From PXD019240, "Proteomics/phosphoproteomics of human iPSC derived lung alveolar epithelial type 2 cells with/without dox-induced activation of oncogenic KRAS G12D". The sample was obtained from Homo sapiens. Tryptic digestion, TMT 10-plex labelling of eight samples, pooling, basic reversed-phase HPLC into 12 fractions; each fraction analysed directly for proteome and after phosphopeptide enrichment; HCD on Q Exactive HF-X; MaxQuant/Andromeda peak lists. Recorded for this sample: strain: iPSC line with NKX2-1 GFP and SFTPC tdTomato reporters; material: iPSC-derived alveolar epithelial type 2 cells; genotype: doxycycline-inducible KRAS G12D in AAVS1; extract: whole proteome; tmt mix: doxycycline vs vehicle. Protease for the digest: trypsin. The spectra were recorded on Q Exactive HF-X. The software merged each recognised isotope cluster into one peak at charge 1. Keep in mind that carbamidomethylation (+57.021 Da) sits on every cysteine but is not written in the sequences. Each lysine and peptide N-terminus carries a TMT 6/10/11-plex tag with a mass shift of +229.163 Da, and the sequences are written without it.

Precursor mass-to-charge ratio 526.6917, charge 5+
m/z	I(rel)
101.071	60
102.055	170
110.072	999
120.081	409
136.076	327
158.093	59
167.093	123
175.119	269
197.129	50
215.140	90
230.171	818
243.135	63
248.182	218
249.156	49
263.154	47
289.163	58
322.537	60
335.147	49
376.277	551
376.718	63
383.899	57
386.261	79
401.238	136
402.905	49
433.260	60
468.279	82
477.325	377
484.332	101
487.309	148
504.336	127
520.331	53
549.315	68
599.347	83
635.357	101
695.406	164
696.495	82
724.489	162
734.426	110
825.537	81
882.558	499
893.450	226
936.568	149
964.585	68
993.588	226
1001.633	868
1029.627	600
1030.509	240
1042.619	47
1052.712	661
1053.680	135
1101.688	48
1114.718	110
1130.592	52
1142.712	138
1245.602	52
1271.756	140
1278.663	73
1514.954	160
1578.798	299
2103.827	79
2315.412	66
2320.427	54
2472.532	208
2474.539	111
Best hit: KHTGFLEISQHSQEFINR
How sure: very strong, 99%
Modifications: only the fixed ones
Elemental formula: C112[13C]8H187N31[15N]2O33
Calculated mass: 2628.4178 Da
Matched intensity: 51%
Bonds covered: 12 of 17
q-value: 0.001
From protein: tRNA methyltransferase 10 homolog C (TRMT10C, Q7L0Y3)
Protein's organism: Homo sapiens
Observed mass: 2628.422 Da
What each peak is: 101.07 immonium Q, 102.06 immonium E, 110.07 immonium H, 120.08 immonium F, 158.09 y1-NH3, 175.12 y1, 230.17 tag ion, 289.16 y2, 549.32 y4, 696.50 a2, 724.49 b2, 825.54 b3, 882.56 b4, 893.45 y7, 1001.63 a5, 1029.63 b5, 1030.51 y8, 1114.72 a6, 1142.71 b6, 1245.60 y10, 1271.76 b7